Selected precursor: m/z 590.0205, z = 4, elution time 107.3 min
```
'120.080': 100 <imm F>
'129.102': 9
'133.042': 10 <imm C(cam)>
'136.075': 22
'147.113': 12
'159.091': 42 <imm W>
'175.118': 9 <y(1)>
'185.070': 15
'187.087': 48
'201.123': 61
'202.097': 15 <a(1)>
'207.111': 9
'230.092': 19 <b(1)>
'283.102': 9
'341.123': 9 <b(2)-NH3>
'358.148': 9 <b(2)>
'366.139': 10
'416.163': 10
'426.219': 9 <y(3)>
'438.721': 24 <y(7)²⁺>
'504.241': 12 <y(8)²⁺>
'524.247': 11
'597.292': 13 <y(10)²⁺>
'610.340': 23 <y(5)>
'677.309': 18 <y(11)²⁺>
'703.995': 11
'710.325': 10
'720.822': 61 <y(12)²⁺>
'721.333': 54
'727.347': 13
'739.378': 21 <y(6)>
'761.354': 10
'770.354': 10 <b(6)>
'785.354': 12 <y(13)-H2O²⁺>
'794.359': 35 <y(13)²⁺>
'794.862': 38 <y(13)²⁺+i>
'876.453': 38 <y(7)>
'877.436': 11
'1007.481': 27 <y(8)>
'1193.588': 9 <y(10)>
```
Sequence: [Carbamyl]-WQQGNIFSC[Carbamidomethyl]SVMHEALHNR
Confidence: fairly high
Molecular formula: C100H149N33O30S2
Explained intensity: 64%
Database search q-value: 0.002
Source protein: Immunoglobulin heavy constant gamma 3 (IGHG3, P01860)
Observed mass: 2356.053 Da
Residues whose order the peaks leave open: Q3-I6, S10-V11, A15-L16, H17-N18

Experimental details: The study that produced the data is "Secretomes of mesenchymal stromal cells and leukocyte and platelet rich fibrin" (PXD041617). Organism of origin: Homo sapiens. The sample: material: L-PRF conditioned medium; extract: conditioned medium, 3 kDa ultrafiltration. Peptides were produced with trypsin as the protease. Spectra from LTQ Orbitrap Elite, fragmentation method HCD.